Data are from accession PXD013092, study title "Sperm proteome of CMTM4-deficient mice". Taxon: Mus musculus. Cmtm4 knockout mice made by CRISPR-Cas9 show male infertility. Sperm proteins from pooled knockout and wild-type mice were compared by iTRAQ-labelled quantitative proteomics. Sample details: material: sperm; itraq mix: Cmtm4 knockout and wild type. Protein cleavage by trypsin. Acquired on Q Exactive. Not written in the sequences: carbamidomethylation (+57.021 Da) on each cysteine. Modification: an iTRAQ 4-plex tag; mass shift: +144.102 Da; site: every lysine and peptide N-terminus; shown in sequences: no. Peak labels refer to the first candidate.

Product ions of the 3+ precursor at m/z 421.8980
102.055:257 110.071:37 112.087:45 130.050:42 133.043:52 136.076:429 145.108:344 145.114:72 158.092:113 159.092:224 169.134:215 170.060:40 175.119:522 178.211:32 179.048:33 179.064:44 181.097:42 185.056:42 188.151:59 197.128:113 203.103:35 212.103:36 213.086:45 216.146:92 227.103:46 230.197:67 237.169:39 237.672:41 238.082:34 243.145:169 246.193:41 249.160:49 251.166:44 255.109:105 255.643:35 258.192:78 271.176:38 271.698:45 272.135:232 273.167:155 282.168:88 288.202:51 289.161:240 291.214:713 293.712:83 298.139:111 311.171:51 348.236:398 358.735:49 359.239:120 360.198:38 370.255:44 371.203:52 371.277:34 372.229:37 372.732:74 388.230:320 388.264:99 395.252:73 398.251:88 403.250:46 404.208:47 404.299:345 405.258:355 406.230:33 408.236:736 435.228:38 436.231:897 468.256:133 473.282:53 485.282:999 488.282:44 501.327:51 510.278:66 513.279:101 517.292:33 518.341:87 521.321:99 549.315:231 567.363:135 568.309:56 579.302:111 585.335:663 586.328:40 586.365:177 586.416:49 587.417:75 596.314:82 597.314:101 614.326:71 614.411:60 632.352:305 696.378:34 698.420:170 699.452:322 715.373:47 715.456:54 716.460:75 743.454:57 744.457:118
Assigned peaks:
175.119 y1 +R
289.161 y2 +N
388.230 y3 +V
485.282 y4 +P
243.145 y4++
614.326 y5 +E
715.373 y6 +T
216.146 b1 +A
273.167 b2 +G
436.231 b3 +Y
549.315 b4 +L
158.092 y1-NH3
272.135 y2-NH3
371.203 y3-NH3
468.256 y4-NH3
596.314 y5-H2O
632.352 b5-H2O
188.151 a1
408.236 a3
521.321 a4
169.134 int(PV-CO)
197.128 int(PV)
227.103 int(EP)
311.171 int(PVN)
102.055 imm E
112.087 imm R-NH3
136.076 imm Y
145.108 cleaved tag
ID: AGYLTEPVNR
ID confidence: very strong, 99%
Alternative assignments: none found
Chemical formula: C53[13C]3H90N15[15N]O17; Intensity explained: 50%; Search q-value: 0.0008; Protein match: Glycerol-3-phosphate dehydrogenase, mitochondrial (Gpd2, Q64521); Organism: Mus musculus; Observed mass: 1262.672 Da; Residues whose order the peaks leave open: none